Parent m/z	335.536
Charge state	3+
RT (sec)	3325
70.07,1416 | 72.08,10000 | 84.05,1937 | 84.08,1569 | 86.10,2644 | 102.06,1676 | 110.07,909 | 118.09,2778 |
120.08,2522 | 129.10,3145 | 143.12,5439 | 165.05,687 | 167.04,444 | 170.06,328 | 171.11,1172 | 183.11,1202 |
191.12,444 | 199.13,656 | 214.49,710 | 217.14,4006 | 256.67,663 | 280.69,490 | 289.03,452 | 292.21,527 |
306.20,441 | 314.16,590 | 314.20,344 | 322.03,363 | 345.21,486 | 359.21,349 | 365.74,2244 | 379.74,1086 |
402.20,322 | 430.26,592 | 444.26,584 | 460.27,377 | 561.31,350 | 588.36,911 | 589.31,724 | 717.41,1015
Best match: GLKGRVFEV - 99%
PTMs: none; Theoretical neutral mass: 1003.5815 Da; Cleavages seen: 5 of 8; Protein: Small ribosomal subunit protein eS1 (RPS3A, P61247); Position in protein: 61-69; Taxon: Homo sapiens; Neutral mass: 1003.586 Da; Stretches of unproven order: G1-L2, K3-R5
Identified fragments:
m/z 72.08: V immonium
m/z 143.12: a2+
m/z 118.09: y1+
m/z 86.10: L/I immonium
m/z 120.08: F immonium
m/z 84.05: E-H2O immonium
m/z 102.06: E immonium
m/z 84.08: K-NH3 immonium
m/z 171.11: b2+
m/z 379.74: b7++
m/z 256.67: b5++
m/z 444.26: b8++
m/z 306.20: b6++
m/z 460.27: GRVF internal

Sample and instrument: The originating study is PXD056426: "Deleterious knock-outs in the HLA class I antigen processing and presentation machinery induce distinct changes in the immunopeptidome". Organism of origin: Homo sapiens. Sample details: strain: HAP1; material: cultured cells; extract: HLA class I immunopeptides (W6/32 immunoprecipitation). No enzymatic digestion preceded the measurement of these peptides. Fragmentation by HCD; spectra measured on Q Exactive HF.